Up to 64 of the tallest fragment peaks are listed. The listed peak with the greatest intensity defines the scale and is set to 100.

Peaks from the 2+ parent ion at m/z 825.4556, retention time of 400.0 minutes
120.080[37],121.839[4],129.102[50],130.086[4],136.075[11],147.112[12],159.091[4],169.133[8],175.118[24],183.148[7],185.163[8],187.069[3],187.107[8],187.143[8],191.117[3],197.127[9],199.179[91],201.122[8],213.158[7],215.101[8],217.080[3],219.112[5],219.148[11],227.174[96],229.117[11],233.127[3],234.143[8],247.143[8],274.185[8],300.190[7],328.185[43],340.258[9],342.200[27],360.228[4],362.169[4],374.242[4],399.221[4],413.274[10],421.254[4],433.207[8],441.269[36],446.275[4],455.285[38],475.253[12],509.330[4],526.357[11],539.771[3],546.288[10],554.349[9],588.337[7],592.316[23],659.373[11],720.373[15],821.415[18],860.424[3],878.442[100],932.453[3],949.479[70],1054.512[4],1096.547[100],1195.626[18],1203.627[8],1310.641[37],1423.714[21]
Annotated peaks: immonium F = 120.080, y_1 = 175.118, internal DV-CO = 187.107, internal FA-CO = 191.117, a_2 = 199.179, internal LD-CO = 201.122, internal DV = 215.101, internal FA = 219.112, internal VF-CO = 219.148, b_2 = 227.174, internal LD = 229.117, internal VF = 247.143, y_2 = 274.185, internal LDV = 328.185, b_3 = 340.258, internal LLD = 342.200, internal DVF = 362.169, y_3 = 421.254, internal DVFA = 433.207, internal LLDV = 441.269, b_4 = 455.285, internal LDVF = 475.253, a_5 = 526.357, y_10-H2O++ = 539.771, b_5 = 554.349, y_5 = 592.316, y_6 = 720.373, y_7 = 821.415, y_8-H2O = 860.424, y_8 = 878.442, y_9-NH3 = 932.453, y_9 = 949.479, y_10 = 1096.547, y_11 = 1195.626, y_12 = 1310.641, y_13 = 1423.714
Possible identities: {"LLLDVFAGTQGNFVR": 0.99}
Molecular formula: C76H120N20O21; Theoretical neutral mass: 1648.8937 Da; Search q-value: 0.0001; Precursor neutral mass: 1648.897 Da; Order not fixed by the main ion series: G11-N12

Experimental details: Sample species: Trichoplax sp. H2. Conditions of this sample: material: whole animals. Proteolytic enzyme: trypsin. Data were collected with HCD fragmentation on Q Exactive.